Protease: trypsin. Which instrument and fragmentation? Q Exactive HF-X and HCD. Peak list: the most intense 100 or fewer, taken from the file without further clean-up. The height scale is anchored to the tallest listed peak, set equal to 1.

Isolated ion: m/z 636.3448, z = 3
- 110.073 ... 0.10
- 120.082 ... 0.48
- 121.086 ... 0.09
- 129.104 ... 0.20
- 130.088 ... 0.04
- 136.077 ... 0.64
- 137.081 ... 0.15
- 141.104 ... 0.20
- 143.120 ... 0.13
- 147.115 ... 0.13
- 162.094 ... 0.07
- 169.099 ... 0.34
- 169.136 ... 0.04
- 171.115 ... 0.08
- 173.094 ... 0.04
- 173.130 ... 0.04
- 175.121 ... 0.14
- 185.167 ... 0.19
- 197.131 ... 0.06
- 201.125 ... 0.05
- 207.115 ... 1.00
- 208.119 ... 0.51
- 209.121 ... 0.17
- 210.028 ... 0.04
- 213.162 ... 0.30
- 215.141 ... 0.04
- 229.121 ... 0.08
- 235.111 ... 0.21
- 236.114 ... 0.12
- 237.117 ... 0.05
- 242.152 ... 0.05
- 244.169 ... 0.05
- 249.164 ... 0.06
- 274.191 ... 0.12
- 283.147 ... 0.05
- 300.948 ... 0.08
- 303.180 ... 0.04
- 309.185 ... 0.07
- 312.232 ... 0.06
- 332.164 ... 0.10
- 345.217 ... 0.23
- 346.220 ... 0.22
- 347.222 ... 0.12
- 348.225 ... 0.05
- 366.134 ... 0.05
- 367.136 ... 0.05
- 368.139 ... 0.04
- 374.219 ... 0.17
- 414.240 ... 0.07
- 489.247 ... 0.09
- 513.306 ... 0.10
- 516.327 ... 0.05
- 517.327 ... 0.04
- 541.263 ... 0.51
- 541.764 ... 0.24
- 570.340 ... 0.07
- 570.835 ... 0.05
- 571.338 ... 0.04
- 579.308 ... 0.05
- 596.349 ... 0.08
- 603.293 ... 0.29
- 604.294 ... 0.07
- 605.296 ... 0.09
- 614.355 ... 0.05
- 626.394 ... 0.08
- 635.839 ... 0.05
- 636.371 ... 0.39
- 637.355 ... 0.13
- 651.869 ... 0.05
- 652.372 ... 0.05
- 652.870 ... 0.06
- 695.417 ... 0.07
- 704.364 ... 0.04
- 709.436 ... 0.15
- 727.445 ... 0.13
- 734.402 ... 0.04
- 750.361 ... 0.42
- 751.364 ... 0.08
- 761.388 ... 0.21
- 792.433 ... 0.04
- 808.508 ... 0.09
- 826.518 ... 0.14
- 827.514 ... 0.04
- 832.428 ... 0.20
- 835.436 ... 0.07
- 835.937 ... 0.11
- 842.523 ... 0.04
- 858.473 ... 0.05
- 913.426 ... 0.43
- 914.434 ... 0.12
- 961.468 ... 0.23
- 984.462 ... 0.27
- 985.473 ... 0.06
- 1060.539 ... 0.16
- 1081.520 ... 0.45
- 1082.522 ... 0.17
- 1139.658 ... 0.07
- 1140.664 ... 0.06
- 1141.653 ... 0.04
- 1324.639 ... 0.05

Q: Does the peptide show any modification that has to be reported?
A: No, there is none to report.

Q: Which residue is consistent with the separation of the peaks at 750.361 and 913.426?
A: They sit 163.065 apart, and that matches tyrosine (Y) (residue mass 163.063).

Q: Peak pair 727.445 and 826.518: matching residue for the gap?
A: The residue matching the gap of 99.073 is valine (V), residue mass 99.068.

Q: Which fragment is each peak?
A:
175.121,y1
303.180,y2
374.219,y3
489.247,y4
603.293,y5
750.361,y6
913.426,y7
984.462,y8
1081.520,y9
541.263,y9(2+)
414.240,b4
513.306,b5
626.394,b6
727.445,b7
826.518,b8
652.870,b12(2+)
709.436,b7-H2O
808.508,b8-H2O
1139.658,b11-H2O
141.104,int. PA-CO
143.120,int. AV-CO
169.099,int. PA
169.136,int. VP-CO
171.115,int. AV
173.130,int. TV-CO
197.131,int. VP
201.125,int. TV
207.115,int. AY-CO
215.141,int. IT
235.111,int. AY
332.164,int. PAY
120.082,imm(F)
136.077,imm(Y)
121.086,imm(F) M+1
137.081,imm(Y) M+1
541.764,y9(2+) M+1
604.294,y5 M+1
751.364,y6 M+1
827.514,b8 M+1
914.434,y7 M+1
985.473,y8 M+1
1082.522,y9 M+1
1140.664,b11-H2O M+1

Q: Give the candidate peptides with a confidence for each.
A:
* VDKAVITVPAYFNDAQR - very strong
Likely also present: VLVEAGVSEDVR, charge 2, m/z 636.85; its peaks: b2 213.162, y2 274.191, b3 312.232, y5 605.296, y6 704.364, y7 761.388, y8 832.428, y9 961.468, y10 1060.539